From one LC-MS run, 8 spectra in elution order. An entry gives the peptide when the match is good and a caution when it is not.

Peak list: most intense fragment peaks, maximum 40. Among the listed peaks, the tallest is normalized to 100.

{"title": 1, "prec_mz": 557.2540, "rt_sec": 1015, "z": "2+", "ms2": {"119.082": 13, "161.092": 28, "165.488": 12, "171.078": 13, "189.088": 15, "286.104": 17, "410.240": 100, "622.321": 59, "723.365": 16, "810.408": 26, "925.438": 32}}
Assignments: 410.24 = y3 | 622.32 = y5 | 723.37 = y6 | 810.41 = y7 | 925.44 = y8 | 189.09 = b2 | 171.08 = b2-H2O | 286.10 = b3-H2O | 161.09 = a2
Proposed peptide: TSDSTPDPQR(+10.01) - very high, 99%
Mass error: -3.5 ppm; Backbone bonds with an ion: 5 of 9

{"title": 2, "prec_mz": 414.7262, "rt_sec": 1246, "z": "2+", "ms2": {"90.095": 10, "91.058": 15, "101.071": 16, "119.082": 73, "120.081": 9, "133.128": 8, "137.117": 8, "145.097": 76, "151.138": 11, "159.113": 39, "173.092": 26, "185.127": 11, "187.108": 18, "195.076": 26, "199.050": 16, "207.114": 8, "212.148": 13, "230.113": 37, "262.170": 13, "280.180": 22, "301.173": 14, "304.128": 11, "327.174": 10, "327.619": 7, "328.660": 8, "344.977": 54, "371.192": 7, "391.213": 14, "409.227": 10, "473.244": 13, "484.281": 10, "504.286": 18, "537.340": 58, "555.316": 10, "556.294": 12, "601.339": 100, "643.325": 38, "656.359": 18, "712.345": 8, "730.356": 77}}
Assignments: 185.13 = y1 | 371.19 = y3 | 484.28 = y4 | 555.32 = y5 | 656.36 = y6 | 173.09 = b2 | 145.10 = a2
Proposed peptide: TATALADR(+10.01) - high, 85% / something else - very low, 15%
Mass error: +0.2 ppm; Backbone bonds with an ion: 5 of 7

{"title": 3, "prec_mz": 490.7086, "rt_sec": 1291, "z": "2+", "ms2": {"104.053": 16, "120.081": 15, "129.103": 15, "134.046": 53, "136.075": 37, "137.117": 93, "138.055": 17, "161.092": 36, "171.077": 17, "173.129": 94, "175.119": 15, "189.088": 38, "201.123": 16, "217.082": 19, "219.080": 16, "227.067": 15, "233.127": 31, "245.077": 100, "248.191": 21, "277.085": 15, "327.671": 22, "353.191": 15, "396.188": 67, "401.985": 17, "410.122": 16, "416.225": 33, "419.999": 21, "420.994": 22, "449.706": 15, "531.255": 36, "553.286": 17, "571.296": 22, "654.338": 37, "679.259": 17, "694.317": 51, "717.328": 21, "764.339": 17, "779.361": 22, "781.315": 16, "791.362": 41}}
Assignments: 134.05 = y1 | 410.12 = y3 | 353.19 = b3 | 571.30 = b5 | 245.08 = y2-H2O | 679.26 = y6-CH4SO | 553.29 = b5-H2O | 654.34 = b6-CH4SO | 104.05 = imm(M) | 120.08 = imm(F)
Proposed peptide: TK(+8.01)DFAM(+15.99)ED - very low, 25% / something else - moderate, 75%

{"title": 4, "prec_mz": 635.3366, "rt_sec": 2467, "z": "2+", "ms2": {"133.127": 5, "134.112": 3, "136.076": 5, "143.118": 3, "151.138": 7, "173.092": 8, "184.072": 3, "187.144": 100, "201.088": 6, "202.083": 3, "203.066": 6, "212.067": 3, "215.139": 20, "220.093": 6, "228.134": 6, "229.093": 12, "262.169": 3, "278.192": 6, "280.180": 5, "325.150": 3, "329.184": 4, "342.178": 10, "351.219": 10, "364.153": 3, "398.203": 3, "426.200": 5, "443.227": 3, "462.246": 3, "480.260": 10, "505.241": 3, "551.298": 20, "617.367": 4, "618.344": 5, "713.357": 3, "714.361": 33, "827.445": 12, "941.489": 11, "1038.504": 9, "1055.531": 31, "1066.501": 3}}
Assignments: 151.14 = y1 | 280.18 = y2 | 351.22 = y3 | 480.26 = y4 | 551.30 = y5 | 714.36 = y6 | 827.45 = y7 | 941.49 = y8 | 1055.53 = y9 | 215.14 = b2 | 329.18 = b3 | 443.23 = b4 | 133.13 = y1-H2O | 134.11 = y1-NH3 | 262.17 = y2-H2O | 462.25 = y4-H2O | 1038.50 = y9-NH3 | 426.20 = b4-NH3 | 187.14 = a2 | 173.09 = internal AE-CO | 201.09 = internal AE | 228.13 = internal LN | 229.09 = internal NN | 342.18 = internal LNN | 364.15 = internal YAE | 505.24 = internal NNLY | 136.08 = imm(Y)
Proposed peptide: TLNNLYAEAEK(+4.03) - very high, 99%
Mass error: +2.8 ppm; Backbone bonds with an ion: 9 of 10

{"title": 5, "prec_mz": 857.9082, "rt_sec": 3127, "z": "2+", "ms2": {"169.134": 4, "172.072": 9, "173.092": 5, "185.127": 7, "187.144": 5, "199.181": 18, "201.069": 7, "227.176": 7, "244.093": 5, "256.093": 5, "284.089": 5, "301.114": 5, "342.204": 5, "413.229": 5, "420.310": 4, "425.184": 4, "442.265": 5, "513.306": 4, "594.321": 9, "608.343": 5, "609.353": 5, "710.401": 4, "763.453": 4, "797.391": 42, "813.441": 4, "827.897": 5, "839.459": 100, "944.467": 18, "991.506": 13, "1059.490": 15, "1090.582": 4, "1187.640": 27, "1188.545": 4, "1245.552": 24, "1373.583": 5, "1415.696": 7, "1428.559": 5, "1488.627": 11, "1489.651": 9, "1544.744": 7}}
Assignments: 413.23 = y3 | 797.39 = y7 | 944.47 = y8 | 1059.49 = y9 | 1188.55 = y10 | 1245.55 = y11 | 1488.63 = y13 | 227.18 = b2 | 342.20 = b3 | 199.18 = a2 | 301.11 = internal DQG
Proposed peptide: ILDQGEDFPASEMTR(+6.02) - very high, 99%
Mass error: +2.5 ppm; Backbone bonds with an ion: 8 of 14

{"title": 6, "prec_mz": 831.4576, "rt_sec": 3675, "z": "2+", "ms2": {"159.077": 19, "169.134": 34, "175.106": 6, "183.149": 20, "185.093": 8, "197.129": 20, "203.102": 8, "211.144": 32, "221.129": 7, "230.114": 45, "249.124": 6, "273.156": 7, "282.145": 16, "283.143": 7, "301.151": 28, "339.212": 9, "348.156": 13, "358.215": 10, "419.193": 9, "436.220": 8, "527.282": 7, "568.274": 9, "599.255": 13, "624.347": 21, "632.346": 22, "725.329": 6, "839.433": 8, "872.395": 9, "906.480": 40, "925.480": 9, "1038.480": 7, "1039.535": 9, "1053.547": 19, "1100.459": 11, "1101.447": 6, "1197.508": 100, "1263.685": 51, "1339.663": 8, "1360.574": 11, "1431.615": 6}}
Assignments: 339.21 = y3 | 906.48 = y8 | 1053.55 = y9 | 527.28 = y9^2 | 1263.69 = y11 | 632.35 = y11^2 | 203.10 = b2 | 185.09 = b2-H2O | 282.15 = b3-H2O | 175.11 = a2 | 358.22 = internal PLF | 568.27 = internal PNENL
Proposed peptide: TTPVPLFPNENLPSK(+8.01) - high, 85% / something else - very low, 15%
Mass error: +5.5 ppm; Backbone bonds with an ion: 5 of 14

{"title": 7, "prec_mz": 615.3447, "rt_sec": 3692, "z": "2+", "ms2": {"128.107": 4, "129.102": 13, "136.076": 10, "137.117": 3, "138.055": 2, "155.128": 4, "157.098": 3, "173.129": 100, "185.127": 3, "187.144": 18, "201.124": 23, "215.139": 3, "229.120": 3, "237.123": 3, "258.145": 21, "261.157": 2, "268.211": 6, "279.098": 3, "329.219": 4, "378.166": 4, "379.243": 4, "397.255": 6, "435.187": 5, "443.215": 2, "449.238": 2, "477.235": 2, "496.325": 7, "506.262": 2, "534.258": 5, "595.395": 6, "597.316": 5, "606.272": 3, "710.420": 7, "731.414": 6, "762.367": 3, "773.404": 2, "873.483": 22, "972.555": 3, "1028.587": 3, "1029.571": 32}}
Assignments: 155.13 = y1 | 268.21 = y2 | 397.26 = y3 | 496.33 = y4 | 595.40 = y5 | 710.42 = y6 | 873.48 = y7 | 972.56 = y8 | 1029.57 = y9 | 201.12 = b2 | 258.15 = b3 | 137.12 = y1-H2O | 379.24 = y3-H2O | 173.13 = a2 | 129.10 = internal GV-CO | 157.10 = internal GV | 229.12 = internal VE | 279.10 = internal YD | 378.17 = internal VYD | 435.19 = internal GVYD | 443.22 = internal DVVE | 477.24 = internal VYDV | 136.08 = imm(Y)
Proposed peptide: SIGVYDVVELK(+8.01) - very high, 99%
Mass error: -3.7 ppm; Backbone bonds with an ion: 9 of 10

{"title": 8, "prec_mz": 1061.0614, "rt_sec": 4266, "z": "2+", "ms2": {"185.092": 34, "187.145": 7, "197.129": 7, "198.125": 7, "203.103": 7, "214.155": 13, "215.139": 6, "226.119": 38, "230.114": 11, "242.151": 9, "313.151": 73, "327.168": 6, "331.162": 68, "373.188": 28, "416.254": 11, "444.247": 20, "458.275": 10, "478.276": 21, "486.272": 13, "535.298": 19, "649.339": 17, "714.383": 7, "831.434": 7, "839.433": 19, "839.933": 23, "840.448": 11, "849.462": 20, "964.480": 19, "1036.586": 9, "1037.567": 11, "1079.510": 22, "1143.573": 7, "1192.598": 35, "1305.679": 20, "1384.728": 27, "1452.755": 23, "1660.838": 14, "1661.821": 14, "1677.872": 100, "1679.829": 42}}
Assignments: 478.28 = y4 | 535.30 = y5 | 649.34 = y6 | 849.46 = y8 | 964.48 = y9 | 1079.51 = y10 | 1192.60 = y11 | 1305.68 = y12 | 1452.76 = y13 | 1677.87 = y15 | 839.43 = y15^2 | 203.10 = b2 | 331.16 = b3 | 444.25 = b4 | 1660.84 = y15-NH3 | 185.09 = b2-H2O | 313.15 = b3-H2O | 416.25 = a4 | 198.13 = internal PQ-CO | 214.16 = internal QI-CO | 226.12 = internal PQ | 230.11 = internal TQ | 242.15 = internal QI | 373.19 = internal PQF | 486.27 = internal IPQF | 714.38 = internal PQFILD | 839.93 = y15^2 isotope
Proposed peptide: TTQIPQFILDDSLNGPPEK(+8.01) - high, 90%
Mass error: +9.5 ppm; Backbone bonds with an ion: 12 of 18

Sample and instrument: The biological source of the sample is Homo sapiens. The study asks how cells tolerate RNA damage caused by the chemotherapeutic nucleoside analogue azacytidine, and identifies RNF25 as a resistance factor and GCN1/GCN2 as mediators of the integrated stress response. Triple-SILAC-labelled HAP1 cells of different genotypes (control AAVS, RNF25, GCN1 or GCN2 knockout) were treated with cytidine or azacytidine for 4 hours. Labels were pooled, and ubiquitylome (diGly) and phosphoproteome enrichments were analysed. Proteins were digested with trypsin. MS/MS on Q Exactive Plus, fragmentation by HCD.